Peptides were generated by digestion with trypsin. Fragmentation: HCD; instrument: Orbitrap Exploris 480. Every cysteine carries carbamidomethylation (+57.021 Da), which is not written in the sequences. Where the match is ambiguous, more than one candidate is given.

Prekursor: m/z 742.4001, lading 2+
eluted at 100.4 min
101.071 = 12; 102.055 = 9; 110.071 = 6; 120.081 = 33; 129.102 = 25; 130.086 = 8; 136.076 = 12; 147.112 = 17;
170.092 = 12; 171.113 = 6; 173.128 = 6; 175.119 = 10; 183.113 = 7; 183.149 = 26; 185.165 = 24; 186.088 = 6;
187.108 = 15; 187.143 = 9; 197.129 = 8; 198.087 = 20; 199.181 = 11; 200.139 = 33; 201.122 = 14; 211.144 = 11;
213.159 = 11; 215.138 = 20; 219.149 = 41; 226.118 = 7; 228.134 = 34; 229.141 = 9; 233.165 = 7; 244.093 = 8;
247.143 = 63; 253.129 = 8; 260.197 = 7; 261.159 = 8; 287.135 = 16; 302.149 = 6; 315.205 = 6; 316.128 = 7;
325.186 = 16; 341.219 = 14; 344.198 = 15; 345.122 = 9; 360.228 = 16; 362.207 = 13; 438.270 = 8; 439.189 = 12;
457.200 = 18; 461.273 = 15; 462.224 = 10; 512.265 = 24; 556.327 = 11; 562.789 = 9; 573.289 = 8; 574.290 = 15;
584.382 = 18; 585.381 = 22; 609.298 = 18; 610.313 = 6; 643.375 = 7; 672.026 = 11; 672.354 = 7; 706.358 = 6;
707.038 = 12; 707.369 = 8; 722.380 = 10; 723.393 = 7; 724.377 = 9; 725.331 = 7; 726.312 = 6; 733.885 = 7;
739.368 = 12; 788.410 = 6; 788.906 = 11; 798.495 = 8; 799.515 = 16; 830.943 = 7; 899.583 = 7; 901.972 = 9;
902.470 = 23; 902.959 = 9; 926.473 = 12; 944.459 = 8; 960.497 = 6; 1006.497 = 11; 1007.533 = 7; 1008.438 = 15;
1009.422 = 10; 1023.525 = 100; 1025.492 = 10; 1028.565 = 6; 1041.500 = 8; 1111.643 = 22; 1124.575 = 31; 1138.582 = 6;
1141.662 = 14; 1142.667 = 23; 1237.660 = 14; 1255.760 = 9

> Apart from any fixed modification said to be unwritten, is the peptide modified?
No, none to report.

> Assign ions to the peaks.
120.081 → imm. F
129.102 → y1-H2O
130.086 → y1-NH3
147.112 → y1
187.108 → y2-NH3
219.149 → a2
247.143 → b2
302.149 → internal-PGF
344.198 → internal-FIT-H2O
360.228 → b3
362.207 → internal-FIT
461.273 → b4
462.224 → y5
512.265 → y10^2+
562.789 → y11^2+
609.298 → y6
722.380 → y7
733.885 → prec-NH3^2+
926.473 → y9
1006.497 → y10-NH3
1023.525 → y10
1124.575 → y11
1237.660 → y12

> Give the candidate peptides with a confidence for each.
1. VFITPGFIFGSNGK [confident]

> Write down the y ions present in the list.
y1, y5, y6, y7, y9, y10, y11 and y12.

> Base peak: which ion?
m/z 1023.525 is assigned as y10, that is, the last 10 residues (PGFIFGSNGK), charge 1+.